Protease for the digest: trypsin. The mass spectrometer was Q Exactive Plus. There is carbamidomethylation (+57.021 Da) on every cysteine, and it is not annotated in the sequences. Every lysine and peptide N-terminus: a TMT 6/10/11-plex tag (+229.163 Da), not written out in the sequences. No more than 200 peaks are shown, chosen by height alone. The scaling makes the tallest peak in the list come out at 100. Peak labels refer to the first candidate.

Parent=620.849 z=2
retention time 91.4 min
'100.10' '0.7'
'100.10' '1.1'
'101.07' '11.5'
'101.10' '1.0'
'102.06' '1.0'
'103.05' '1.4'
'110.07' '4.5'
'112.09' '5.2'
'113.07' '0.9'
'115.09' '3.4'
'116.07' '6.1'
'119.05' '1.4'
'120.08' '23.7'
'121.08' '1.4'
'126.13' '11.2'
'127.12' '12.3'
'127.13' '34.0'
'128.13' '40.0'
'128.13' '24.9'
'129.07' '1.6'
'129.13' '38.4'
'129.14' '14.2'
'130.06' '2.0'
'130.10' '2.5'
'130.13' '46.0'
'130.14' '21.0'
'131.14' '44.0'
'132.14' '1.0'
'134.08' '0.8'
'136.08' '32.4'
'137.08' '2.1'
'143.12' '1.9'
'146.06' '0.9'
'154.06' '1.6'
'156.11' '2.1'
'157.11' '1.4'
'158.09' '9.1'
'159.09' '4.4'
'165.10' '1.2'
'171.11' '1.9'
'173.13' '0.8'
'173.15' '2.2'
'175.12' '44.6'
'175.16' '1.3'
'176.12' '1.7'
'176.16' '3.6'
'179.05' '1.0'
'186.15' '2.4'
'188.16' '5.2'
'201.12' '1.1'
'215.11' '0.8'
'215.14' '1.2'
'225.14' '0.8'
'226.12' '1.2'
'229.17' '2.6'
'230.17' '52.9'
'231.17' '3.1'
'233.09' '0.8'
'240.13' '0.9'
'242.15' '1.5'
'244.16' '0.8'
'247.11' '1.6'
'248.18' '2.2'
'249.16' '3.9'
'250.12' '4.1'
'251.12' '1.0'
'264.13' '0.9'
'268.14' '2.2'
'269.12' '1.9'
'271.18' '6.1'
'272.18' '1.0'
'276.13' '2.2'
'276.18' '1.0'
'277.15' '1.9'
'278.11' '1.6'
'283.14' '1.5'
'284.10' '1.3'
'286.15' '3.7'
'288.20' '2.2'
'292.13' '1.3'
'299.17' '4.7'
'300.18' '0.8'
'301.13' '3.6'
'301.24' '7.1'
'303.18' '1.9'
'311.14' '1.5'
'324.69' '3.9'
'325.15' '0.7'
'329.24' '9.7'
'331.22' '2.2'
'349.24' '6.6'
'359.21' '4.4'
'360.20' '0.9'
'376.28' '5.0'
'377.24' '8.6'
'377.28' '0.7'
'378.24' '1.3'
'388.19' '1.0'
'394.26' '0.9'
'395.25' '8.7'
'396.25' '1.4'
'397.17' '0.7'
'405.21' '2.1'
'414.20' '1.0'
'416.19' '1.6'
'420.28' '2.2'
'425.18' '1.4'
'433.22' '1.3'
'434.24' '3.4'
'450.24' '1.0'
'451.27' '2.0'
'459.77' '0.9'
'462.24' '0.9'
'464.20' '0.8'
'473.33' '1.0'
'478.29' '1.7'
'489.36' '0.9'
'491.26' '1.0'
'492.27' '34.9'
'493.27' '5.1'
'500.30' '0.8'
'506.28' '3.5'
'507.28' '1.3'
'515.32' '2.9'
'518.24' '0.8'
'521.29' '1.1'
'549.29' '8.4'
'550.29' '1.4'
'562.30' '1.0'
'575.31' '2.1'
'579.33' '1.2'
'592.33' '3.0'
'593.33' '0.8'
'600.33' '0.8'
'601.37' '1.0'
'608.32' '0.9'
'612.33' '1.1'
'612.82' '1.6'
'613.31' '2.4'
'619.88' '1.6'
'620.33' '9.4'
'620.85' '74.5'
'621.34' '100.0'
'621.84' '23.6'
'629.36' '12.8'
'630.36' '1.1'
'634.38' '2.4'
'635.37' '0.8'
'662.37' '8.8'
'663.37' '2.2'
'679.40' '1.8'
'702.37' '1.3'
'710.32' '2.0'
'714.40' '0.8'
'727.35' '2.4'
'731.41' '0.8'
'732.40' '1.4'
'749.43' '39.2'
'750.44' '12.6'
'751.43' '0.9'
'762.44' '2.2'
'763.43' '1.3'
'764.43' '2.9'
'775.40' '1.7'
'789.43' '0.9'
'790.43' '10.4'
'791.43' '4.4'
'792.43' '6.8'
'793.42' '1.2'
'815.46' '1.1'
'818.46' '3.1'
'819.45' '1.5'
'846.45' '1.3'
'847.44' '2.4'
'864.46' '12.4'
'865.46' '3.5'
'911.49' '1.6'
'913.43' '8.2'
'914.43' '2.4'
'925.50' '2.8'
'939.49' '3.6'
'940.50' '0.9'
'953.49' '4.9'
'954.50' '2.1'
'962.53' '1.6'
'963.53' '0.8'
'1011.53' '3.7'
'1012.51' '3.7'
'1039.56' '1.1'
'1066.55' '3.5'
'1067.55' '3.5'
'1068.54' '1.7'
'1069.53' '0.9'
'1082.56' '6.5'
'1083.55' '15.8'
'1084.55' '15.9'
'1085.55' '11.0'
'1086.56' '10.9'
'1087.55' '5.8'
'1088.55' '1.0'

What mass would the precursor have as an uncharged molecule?
First m/z − 1.00728, then × 2: 1239.683 Da.

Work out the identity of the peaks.
101.07 (imm Q), 112.09 (imm R-NH3), 120.08 (imm F), 121.08 (imm F isotope), 126.13 (reporter), 127.12 (reporter), 127.13 (reporter), 128.13 (reporter), 128.13 (reporter), 129.13 (reporter), 129.14 (reporter), 130.13 (reporter), 130.14 (reporter), 131.14 (reporter), 132.14 (reporter isotope), 136.08 (imm Y), 137.08 (imm Y isotope), 143.12 (GL-CO internal), 157.11 (y1-H2O+), 158.09 (y1-NH3+), 171.11 (GL internal), 175.12 (y1+), 176.12 (y1+ isotope), 230.17 (tag ion), 231.17 (tag ion isotope), 242.15 (LQ internal), 249.16 (YL-CO internal), 264.13 (QY-CO internal), 271.18 (y2-NH3+), 272.18 (y2-NH3+ isotope), 277.15 (YL internal), 288.20 (y2+), 292.13 (QY internal), 299.17 (GLQ internal), 300.18 (GLQ internal isotope), 349.24 (a1+), 377.24 (b1+), 378.24 (b1+ isotope), 405.21 (LQY internal), 414.20 (N(deam)GLQ internal), 434.24 (y3-NH3+), 451.27 (y3+), 462.24 (GLQY internal), 492.27 (b2+), 493.27 (b2+ isotope), 521.29 (a3+), 549.29 (b3+), 550.29 (b3+ isotope), 562.30 (y4-NH3+), 579.33 (y4+), 612.33 (p-NH3++), 620.85 (p++), 634.38 (a4+), 662.37 (b4+), 663.37 (b4+ isotope), 732.40 (y6-NH3+), 749.43 (y6+), 750.44 (y6+ isotope), 751.43 (y6+ 2nd isotope), 762.44 (a5+), 790.43 (b5+), 791.43 (b5+ isotope), 864.46 (y7+), 865.46 (y7+ isotope), 925.50 (a6+), 953.49 (b6+), 954.50 (b6+ isotope)

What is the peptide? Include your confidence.
FN(deam)GLQYLR
Assignment confidence: 0.99

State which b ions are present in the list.
b1, b2, b3, b4, b5 and b6.

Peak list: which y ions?
y1, y2, y3, y4, y6 and y7.